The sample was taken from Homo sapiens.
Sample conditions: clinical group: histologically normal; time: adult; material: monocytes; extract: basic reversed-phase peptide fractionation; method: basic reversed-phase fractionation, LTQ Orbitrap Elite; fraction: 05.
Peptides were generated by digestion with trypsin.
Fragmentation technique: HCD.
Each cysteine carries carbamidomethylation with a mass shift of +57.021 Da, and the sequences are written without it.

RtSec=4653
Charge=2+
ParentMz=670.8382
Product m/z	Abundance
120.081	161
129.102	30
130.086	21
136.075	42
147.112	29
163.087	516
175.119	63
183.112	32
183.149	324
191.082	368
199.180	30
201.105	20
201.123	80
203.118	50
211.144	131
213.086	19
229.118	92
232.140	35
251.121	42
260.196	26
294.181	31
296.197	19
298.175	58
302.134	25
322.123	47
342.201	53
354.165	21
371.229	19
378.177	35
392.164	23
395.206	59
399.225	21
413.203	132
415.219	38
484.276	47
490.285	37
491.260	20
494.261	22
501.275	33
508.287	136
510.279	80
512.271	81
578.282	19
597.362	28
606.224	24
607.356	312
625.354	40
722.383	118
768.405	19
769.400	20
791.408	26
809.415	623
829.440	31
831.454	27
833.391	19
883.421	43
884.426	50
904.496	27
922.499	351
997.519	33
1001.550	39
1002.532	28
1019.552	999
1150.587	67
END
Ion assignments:
  175.12 y_1
  232.14 y_2
  395.21 y_3
  508.29 y_4
  607.36 y_5
  722.38 y_6
  809.42 y_7
  922.50 y_8
  1019.55 y_9
  510.28 y_9++
  1150.59 y_10
  191.08 b_1
  322.12 b_2
  833.39 b_7
  378.18 y_3-NH3
  491.26 y_4-NH3
  791.41 y_7-H2O
  904.50 y_8-H2O
  1001.55 y_9-H2O
  1002.53 y_9-NH3
  501.28 y_9-H2O++
  163.09 a_1
  183.11 internal LS-H2O
  183.15 internal PL-CO
  201.12 internal LS
  211.14 internal PL
  298.18 internal PLS
  302.13 internal SDV
  413.20 internal PLSD
  415.22 internal LSDV
  512.27 internal PLSDV
  625.35 internal PLSDVL
  120.08 immonium F
  136.08 immonium Y
Shortlist:
* [Carbamyl]-FMPLSDVLYGR (confidence 99%)
Modified residues: carbamylation on the N-terminus; Calculated monoisotopic mass: 1339.6595 Da; Share of listed intensity explained: 84%; Backbone bonds with an ion: 10 of 10; Source protein: ADP-ribosyl cyclase/cyclic ADP-ribose hydrolase 2 (BST1, Q10588); Protein's organism: Homo sapiens; Observed mass: 1339.662 Da